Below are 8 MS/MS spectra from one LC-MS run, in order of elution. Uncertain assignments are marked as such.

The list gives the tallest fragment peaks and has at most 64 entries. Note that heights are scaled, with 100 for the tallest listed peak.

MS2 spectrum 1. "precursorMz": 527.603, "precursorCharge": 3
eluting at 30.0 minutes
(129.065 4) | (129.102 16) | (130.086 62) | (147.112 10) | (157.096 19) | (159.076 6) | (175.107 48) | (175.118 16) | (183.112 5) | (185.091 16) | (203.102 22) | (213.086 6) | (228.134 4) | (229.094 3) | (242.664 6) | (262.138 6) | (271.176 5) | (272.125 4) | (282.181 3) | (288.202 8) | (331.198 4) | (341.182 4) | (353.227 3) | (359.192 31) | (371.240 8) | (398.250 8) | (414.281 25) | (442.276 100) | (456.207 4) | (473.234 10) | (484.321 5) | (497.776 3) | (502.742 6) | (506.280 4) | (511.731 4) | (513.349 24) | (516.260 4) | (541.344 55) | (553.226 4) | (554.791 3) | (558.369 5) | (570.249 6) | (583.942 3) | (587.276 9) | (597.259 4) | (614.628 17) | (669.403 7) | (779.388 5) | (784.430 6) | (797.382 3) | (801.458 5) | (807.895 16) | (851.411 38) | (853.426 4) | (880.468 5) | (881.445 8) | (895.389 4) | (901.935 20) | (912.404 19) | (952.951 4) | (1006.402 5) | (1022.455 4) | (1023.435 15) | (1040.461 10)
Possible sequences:
1) RITAVQDNLN[-17.0265]NPDK: toss-up, 40%
2) RITAVQDN[-17.0265]LNNPDK: long shot, 30%
3) another sequence or form: long shot, 30%
Too few site-determining ions to place the modification firmly.
Neutral mass: 1579.787 Da
Fragment assignments (top candidate): b4 442.276 | y1-NH3 130.086 | b5 541.344 | y3 359.192 | a4 414.281 | a5 513.349 | y8 912.404 | int(PD-CO) 185.091 | y1-H2O 129.102 | y9-NH3 1023.435 | y4 473.234 | y1 147.112 | y9 1040.461 | b8-NH3 881.445 | b3 371.240 | b6 669.403 | y5 570.249 | y2 262.138 | int(PD) 213.086 | b7 784.430 | b8-H2O 880.468 | b5++ 271.176 | y5-NH3 553.226 | y4-NH3 456.207 | y9-H2O++ 511.731 | b9++ 506.280 | y3-H2O 341.182 | int(VQ) 228.134 | y9-H2O 1022.455 | b10++ 554.791 | b3-H2O 353.227 | y7 797.382

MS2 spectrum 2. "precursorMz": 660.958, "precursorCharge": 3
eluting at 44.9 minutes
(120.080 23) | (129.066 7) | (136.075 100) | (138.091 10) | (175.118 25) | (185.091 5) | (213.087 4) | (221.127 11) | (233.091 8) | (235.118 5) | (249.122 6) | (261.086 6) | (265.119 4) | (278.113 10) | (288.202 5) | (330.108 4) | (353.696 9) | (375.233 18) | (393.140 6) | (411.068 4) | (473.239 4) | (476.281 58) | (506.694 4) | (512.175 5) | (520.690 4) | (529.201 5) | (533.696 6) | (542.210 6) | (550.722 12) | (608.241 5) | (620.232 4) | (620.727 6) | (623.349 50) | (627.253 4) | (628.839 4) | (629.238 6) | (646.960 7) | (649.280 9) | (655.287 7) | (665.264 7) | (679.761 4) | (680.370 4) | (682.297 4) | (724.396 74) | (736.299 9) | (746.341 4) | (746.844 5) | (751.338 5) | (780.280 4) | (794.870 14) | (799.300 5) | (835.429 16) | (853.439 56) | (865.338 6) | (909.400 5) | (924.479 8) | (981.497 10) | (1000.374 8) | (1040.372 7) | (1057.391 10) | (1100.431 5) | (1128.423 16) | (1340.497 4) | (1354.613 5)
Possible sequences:
1) YNDPHGDSNGAETFTSIR: near certain, 99%
Formula: C83H121N25O32
Matched intensity: 84%
Neutral mass: 1979.852 Da
Residues whose order the peaks leave open: G6-D7, S8-N9
Fragment assignments: imm(Y) 136.075 | y6 724.396 | y4 476.281 | y7 853.439 | y5 623.349 | y1 175.118 | imm(F) 120.080 | y3 375.233 | y7-H2O 835.429 | b11 1128.423 | y15++ 794.870 | int(TF-CO) 221.127 | b2 278.113 | b10 1057.391 | y9 981.497 | y6-H2O++ 353.696 | b9 1000.374 | y8 924.479 | int(GA) 129.066 | b10-NH3 1040.372 | precursor-NH3+++ 655.287 | int(TF) 249.122 | b12-NH3++ 620.727 | b3 393.140 | b12++ 629.238 | b2-NH3 261.086 | int(PH) 235.118 | y2 288.202 | int(DP-CO) 185.091 | y14++ 13C 746.844 | y13 1354.613 | int(PHGDSN) 608.241 | b7 799.300 | y17++ 909.400 | a11 1100.431 | b10++ 529.201 | int(DP) 213.087 | b10-NH3++ 520.690 | b13-H2O 1340.497 | b13++ 679.761 | y14++ 746.341 | b12-H2O++ 620.232 | b5 627.253

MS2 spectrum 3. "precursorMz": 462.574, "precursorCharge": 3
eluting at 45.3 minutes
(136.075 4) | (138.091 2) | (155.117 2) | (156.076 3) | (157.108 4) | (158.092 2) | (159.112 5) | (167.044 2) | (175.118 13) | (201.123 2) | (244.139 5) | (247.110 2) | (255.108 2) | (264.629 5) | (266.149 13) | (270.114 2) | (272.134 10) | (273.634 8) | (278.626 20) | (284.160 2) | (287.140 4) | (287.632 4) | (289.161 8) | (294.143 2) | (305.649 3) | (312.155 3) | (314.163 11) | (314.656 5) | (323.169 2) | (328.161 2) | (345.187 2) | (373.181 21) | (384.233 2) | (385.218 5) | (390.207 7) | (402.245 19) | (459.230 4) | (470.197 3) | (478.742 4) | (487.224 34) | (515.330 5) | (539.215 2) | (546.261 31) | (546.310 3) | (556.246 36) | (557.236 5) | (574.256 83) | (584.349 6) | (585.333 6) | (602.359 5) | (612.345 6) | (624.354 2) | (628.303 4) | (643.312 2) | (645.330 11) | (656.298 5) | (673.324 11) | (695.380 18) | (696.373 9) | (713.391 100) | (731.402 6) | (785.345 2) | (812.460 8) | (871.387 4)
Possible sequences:
1) RSENSVE[-18.0106]SLLNR: very likely, 85%
2) another sequence or form: long shot, 15%
Formula: C56H96N20O21
Matched intensity: 79%
Neutral mass: 1384.700 Da
Residues whose order the peaks leave open: R1-S2
Fragment assignments: y6 713.391 | b5 574.256 | b5-H2O 556.246 | b4 487.224 | a5 546.261 | b3 373.181 | b5-H2O++ 278.626 | y3 402.245 | y6-H2O 695.380 | y1 175.118 | b6 673.324 | a6 645.330 | y2-NH3 272.134 | y7 812.460 | y2 289.161 | y5-H2O 584.349 | y5-NH3 585.333 | y3-NH3 385.218 | y4 515.330 | b2 244.139 | b6-NH3 656.298 | y5 602.359 | b5++ 287.632 | a4 459.230 | b8 871.387 | y1-H2O 157.108 | b4-NH3 470.197 | int(E[-18.0106]SL) 312.155 | y1-NH3 158.092 | y3-H2O 384.233 | a3 345.187 | b6-H2O++ 328.161 | int(SL) 201.123 | int(E[-18.0106]SL-H2O) 294.143

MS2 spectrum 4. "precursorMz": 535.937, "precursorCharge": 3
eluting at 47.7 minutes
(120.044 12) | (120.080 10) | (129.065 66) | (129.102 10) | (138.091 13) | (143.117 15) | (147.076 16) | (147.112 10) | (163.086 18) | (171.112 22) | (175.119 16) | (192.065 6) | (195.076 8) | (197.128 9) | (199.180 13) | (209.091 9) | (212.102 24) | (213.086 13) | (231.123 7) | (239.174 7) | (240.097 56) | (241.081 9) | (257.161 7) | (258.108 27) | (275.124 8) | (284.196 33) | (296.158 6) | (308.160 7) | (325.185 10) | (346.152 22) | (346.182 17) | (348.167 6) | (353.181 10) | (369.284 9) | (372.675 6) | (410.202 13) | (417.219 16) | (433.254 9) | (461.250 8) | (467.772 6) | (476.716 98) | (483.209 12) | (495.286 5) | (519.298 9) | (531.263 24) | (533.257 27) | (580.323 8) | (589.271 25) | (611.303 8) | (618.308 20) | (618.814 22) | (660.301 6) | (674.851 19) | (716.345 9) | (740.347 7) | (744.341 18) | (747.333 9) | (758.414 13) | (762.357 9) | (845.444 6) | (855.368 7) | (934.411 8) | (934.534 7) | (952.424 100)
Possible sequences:
1) EQIGLIPDEKHHW[+3.9949]: very likely, 90%
Formula: C72H108N20O22
Matched intensity: 55%
Neutral mass: 1604.789 Da
Residues whose order the peaks leave open: E1-Q2, G4-L5
Fragment assignments: y7 952.424 | y7++ 476.716 | b2-H2O 240.097 | int(IGL) 284.196 | y8++ 533.257 | b2 258.108 | int(IG) 171.112 | y10++ 13C 618.814 | y2 346.152 | y10++ 618.308 | y11++ 674.851 | int(PDEKHH) 744.341 | int(IG-CO) 143.117 | int(PD) 213.086 | b4-H2O 410.202 | y3 483.209 | b3-H2O 353.181 | b2-NH3 241.081 | y1 209.091 | y7-H2O 934.411 | y4 611.303 | int(HH) 275.124 | y6 855.368 | y5 740.347

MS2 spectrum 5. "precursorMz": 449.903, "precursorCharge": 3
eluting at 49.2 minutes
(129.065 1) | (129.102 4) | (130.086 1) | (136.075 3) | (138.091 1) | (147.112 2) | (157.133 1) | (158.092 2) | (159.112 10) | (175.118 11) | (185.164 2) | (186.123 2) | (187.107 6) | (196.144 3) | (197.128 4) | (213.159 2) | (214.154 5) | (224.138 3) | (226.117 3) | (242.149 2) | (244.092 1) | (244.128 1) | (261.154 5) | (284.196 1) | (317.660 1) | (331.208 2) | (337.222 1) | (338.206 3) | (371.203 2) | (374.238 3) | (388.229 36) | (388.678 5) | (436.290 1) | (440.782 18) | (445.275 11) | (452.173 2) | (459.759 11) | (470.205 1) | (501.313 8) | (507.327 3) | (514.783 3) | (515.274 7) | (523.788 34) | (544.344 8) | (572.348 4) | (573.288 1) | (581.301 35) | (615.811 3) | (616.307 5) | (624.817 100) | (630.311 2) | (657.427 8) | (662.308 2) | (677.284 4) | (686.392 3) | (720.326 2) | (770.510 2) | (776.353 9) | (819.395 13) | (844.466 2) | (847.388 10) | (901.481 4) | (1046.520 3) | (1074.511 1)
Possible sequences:
1) VSDQPINAIGGVR plus a sodium ion in place of a proton (+21.982 Da), site not determined: very likely, 90%
Neutral mass: 1346.687 Da
Fragment assignments: y12++ 624.817 | y4 388.229 | y11++ 581.301 | a8 819.395 | y1 175.118 | a2 159.112 | b8 847.388 | b7 776.353 | y5 501.313 | b2 187.107 | y12-NH3++ 616.307 | y6 572.348 | y12-H2O++ 615.811 | int(QP) 226.117 | a11 1046.520 | y7 686.392 | int(AIG) 242.149 | y3 331.208 | y1-NH3 158.092 | b6 662.308 | y4-NH3 371.203 | b4 452.173 | b11 1074.511

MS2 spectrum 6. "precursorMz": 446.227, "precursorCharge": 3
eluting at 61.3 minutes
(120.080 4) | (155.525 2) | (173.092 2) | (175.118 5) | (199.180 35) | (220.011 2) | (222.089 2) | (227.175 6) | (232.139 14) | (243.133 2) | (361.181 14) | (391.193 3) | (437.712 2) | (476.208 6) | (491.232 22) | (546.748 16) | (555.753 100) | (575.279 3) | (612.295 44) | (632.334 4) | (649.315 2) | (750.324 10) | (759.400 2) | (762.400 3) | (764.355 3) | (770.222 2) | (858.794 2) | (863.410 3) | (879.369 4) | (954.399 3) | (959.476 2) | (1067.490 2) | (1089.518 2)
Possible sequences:
1) LIEAEAIVDEGR plus a sodium ion in place of a proton (+21.982 Da), site not determined: very likely, 90%
Neutral mass: 1335.659 Da
Fragment assignments: y10++ 555.753 | y11++ 612.295 | a2 199.180 | y9++ 491.232 | y10-H2O++ 546.748 | y3 361.181 | y2 232.139 | y4 476.208 | b2 227.175 | y1 175.118 | b7 762.400 | y5 575.279 | int(IE) 243.133 | b6 649.315 | y7 759.400

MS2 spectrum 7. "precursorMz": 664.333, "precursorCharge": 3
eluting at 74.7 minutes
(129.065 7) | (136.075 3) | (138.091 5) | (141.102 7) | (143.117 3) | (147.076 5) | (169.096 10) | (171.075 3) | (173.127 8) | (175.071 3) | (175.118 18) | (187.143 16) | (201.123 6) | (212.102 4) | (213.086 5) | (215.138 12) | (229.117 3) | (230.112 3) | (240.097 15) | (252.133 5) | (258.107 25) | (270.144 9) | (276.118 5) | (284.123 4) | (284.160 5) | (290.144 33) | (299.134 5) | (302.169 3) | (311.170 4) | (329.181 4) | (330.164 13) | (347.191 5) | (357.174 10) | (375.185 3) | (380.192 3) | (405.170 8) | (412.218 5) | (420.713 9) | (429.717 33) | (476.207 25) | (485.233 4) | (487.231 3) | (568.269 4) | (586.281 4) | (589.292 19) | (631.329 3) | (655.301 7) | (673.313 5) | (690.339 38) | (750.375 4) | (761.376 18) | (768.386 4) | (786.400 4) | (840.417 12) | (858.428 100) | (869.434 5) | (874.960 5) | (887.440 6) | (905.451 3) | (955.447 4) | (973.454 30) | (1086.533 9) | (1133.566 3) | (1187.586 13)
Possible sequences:
1) SSTVGATSITLDPATIADDR: near certain, 99%
Formula: C82H139N23O34
Matched intensity: 88%
Neutral mass: 1989.977 Da
Residues whose order the peaks leave open: G5-I9
Fragment assignments: y8 858.428 | y6 690.339 | y8++ 429.717 | y2 290.144 | y9 973.454 | y4 476.207 | b3-H2O 258.107 | y5 589.292 | y7 761.376 | y1 175.118 | int(IT-CO) 187.143 | y11 1187.586 | int(TLD) 330.164 | int(IT) 215.138 | y8-H2O 840.417 | int(PA) 169.096 | b4-H2O 357.174 | y10 1086.533 | int(PAT) 270.144 | y8-H2O++ 420.713 | y3 405.170 | int(TV-CO) 173.127 | int(PA-CO) 141.102 | int(GA) 129.065 | int(TV) 201.123 | b10-H2O 887.440 | b3 276.118 | int(PAT-H2O) 252.133 | int(DP) 213.086 | int(TSI-H2O) 284.160 | a4 347.191 | a2 147.076 | b8-H2O 673.313 | int(DPA) 284.123 | b6-H2O 485.233 | int(TVGA) 329.181 | y9-H2O 955.447 | int(GAT-H2O) 212.102 | b7-H2O 586.281 | b9-H2O 786.400 | b12 1133.566 | int(TSI) 302.169 | b4 375.185 | b2 175.071 | int(GAT) 230.112 | int(LD) 229.117 | y9++ 487.231 | b10 905.451

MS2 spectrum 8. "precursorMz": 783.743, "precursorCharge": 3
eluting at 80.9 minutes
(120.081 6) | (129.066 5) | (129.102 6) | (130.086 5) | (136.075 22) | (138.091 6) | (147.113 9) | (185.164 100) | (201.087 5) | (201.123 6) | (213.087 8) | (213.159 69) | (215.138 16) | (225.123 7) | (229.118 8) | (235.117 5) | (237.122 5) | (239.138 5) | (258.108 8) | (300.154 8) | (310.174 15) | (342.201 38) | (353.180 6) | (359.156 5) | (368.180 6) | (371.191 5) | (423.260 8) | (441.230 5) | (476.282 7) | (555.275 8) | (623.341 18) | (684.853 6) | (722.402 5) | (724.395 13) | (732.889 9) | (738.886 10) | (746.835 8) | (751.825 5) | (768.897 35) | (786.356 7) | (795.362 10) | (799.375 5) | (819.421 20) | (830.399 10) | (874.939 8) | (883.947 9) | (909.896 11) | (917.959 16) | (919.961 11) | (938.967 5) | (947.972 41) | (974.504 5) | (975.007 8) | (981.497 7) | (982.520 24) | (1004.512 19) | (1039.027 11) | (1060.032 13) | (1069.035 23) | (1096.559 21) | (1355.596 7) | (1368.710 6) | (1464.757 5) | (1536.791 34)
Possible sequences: unidentified
Neutral mass: 2348.207 Da

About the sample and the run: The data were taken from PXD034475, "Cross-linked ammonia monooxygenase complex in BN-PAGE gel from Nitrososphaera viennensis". Organism of origin: Nitrososphaera viennensis EN76. Sample details: strain: EN76; material: membrane protein complex (ammonia monooxygenase band); treatment: DSSO cross-linking; medium: freshwater medium with ammonium chloride and pyruvate, continuous culture; extract: DDM membrane extract, BN-PAGE band 7. The protein sample was treated with trypsin for digestion. MS/MS on Q Exactive HF, fragmentation by HCD.